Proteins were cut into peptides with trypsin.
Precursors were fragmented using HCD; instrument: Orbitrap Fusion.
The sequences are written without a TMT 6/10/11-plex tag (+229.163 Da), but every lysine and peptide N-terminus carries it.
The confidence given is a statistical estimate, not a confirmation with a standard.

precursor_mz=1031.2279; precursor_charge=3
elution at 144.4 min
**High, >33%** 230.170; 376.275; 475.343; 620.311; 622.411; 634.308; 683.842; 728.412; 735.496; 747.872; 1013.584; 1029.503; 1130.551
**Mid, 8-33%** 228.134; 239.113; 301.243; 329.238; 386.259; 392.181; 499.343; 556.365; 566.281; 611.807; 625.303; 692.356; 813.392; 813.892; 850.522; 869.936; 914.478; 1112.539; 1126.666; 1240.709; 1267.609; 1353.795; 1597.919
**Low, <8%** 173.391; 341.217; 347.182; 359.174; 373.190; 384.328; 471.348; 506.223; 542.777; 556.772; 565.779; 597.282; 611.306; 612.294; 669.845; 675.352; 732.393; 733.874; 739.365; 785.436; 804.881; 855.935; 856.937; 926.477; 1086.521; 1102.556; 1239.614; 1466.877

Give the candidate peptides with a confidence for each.
VGLGGDGEDTHVQMLLNLYDLFVK
Match probability: 0.99
Other possibilities: none in contention

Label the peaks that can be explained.
228.134: int VQ, 230.170: intact tag, 239.113: int TH, 301.243: a1, 329.238: b1, 341.217: int LLN, 359.174: int VQM, 373.190: int QML, 376.275: y1, 386.259: b2, 392.181: int LYD, 471.348: a3, 475.343: y2, 499.343: b3, 506.223: int NLYD, 556.365: b4, 622.411: y3, 625.303: b11-H2O^2, 634.308: b11^2, 683.842: b12^2, 728.412: b6, 735.496: y4, 739.365: b13-NH3^2, 747.872: b13^2, 785.436: b7, 804.881: b14-NH3^2, 813.392: b14^2, 813.892: b14^2 iso1, 850.522: y5, 869.936: b15^2, 914.478: b8, 926.477: b16^2, 1013.584: y6, 1029.503: b9, 1102.556: a10, 1112.539: b10-H2O, 1126.666: y7, 1130.551: b10, 1239.614: a11, 1240.709: y8, 1267.609: b11, 1353.795: y9, 1466.877: y10, 1597.919: y11

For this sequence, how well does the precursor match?
A theoretical m/z of 1031.2228 puts the error at +5.0 ppm.